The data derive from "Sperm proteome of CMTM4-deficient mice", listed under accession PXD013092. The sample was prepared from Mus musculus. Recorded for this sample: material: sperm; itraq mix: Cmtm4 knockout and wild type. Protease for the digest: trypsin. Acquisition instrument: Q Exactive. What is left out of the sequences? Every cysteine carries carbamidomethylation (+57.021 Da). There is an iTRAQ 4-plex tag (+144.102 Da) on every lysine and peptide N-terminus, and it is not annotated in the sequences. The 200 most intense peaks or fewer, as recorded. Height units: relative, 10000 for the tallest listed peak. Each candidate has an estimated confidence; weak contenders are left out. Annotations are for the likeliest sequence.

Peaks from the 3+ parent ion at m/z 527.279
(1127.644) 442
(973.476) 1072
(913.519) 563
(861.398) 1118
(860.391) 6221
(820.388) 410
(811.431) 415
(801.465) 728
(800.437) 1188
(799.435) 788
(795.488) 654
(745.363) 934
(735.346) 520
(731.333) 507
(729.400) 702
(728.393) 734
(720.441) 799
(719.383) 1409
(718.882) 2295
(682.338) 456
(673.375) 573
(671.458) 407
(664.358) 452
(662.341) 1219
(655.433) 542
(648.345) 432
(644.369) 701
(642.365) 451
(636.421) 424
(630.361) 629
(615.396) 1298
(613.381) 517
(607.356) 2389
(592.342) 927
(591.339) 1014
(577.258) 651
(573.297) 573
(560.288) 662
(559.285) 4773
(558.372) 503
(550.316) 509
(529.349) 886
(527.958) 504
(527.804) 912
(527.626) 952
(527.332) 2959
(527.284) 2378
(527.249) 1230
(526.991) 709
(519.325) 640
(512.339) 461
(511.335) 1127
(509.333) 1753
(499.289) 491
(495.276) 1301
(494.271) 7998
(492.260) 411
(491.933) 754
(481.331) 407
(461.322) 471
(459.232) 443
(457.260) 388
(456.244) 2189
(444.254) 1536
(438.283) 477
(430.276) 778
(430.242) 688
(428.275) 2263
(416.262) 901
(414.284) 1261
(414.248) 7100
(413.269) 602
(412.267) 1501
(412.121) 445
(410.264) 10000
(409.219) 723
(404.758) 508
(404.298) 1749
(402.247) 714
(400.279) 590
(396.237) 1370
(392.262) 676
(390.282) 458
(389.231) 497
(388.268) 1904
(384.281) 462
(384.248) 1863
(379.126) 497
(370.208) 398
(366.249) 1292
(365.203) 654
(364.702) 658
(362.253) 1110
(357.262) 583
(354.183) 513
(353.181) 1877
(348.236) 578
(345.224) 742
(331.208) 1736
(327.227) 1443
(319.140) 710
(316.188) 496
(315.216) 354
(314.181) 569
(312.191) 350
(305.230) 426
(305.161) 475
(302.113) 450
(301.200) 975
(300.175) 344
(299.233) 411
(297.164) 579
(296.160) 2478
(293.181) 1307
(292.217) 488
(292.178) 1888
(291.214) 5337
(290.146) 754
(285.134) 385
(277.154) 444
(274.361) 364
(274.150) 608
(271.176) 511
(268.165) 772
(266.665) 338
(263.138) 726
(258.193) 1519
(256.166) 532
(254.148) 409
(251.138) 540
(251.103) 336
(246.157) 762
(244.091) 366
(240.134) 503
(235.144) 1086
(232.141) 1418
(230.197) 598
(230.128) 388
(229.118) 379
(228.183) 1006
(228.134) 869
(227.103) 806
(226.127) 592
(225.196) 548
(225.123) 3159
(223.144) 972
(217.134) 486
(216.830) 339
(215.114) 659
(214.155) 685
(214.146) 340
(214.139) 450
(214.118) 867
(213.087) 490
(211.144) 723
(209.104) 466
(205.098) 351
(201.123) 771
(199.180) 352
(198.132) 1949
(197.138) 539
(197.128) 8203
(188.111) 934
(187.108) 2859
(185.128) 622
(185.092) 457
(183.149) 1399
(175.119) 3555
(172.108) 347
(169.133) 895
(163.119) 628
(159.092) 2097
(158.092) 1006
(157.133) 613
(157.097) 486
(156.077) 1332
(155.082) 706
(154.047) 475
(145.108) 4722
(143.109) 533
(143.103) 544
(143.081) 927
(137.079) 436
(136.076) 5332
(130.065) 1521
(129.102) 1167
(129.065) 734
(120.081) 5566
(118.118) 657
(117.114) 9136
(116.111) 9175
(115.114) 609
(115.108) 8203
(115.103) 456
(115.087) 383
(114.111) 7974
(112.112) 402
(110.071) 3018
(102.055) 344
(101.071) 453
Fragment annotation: 175.119 y(1) +R, 232.141 y(2) +G, 331.208 y(3) +V, 494.271 y(4) +Y, 607.356 y(5) +I, 720.441 y(6) +L, 274.150 b(1) +E, 444.254 b(3) +GL, 559.285 b(4) +D, 745.363 b(5) +W, 860.391 b(6) +D, 973.476 b(7) +L, 158.092 y(1)-NH3, 215.114 y(2)-NH3, 314.181 y(3)-NH3, 246.157 a(1), 416.262 a(3), 102.055 imm E, 136.076 imm Y, 159.092 imm W, 145.108 intact tag, 114.111 tag reporter, 115.103 tag reporter, 115.108 tag reporter, 115.114 tag reporter, 116.111 tag reporter, 117.114 tag reporter, 118.118 tag reporter isotope, 137.079 imm Y isotope, 495.276 y(4) isotope, 560.288 b(4) isotope, 861.398 b(6) isotope
Suggested sequence: EGLDWDLIYVGR
Conf.: very high, 99%
Chemical formula: C70[13C]3H110N17[15N]O21
Theoretical neutral mass: 1578.8164 Da
Matched intensity: 34%
From protein: Procollagen galactosyltransferase 1 (Colgalt1, Q8K297)
Position in protein: 453-464
Taxon: Mus musculus